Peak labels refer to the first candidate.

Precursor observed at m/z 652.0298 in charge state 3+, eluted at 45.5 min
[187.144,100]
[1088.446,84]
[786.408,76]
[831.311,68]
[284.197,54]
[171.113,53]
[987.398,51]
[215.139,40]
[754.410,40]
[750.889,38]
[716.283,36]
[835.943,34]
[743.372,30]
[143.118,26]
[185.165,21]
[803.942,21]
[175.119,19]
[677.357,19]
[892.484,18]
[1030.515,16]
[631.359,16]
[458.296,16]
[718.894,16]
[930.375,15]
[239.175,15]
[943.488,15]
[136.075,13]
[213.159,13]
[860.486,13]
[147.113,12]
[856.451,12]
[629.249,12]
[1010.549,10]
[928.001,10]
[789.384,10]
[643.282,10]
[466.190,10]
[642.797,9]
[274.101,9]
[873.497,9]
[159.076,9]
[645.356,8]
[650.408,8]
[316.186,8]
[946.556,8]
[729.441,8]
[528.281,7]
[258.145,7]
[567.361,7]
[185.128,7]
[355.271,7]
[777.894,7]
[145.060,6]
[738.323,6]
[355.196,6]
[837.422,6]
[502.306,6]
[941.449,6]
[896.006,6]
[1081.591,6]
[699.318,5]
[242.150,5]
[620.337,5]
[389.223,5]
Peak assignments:
143.12,a2
171.11,b2
175.12,y1
284.20,b3
316.19,y5^2
567.36,y5-CH4SO
620.34,y11^2
631.36,y5
645.36,y12-CH4SO^2
677.36,y12^2
718.89,y13-CH4SO^2
750.89,y13^2
754.41,y14-CH4SO^2
777.89,y14-NH3^2
786.41,y14^2
803.94,y15-CH4SO^2
835.94,y15^2
856.45,b9-NH3
860.49,y16-CH4SO^2
892.48,y16^2
896.01,y17-CH4SO^2
928.00,y17^2
946.56,y8-CH4SO
1010.55,y8
Possible sequences:
- VALVAFNSAAHNKPM(ox)LVR - 99%
Elemental formula: C87H144N26O23S
Error: +2.9 ppm
Explained intensity: 42%

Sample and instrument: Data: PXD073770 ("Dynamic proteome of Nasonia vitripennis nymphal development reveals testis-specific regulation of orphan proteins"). This one is from Nasonia vitripennis. Enzyme used for proteolysis: trypsin. The measurements were made on Q Exactive HF.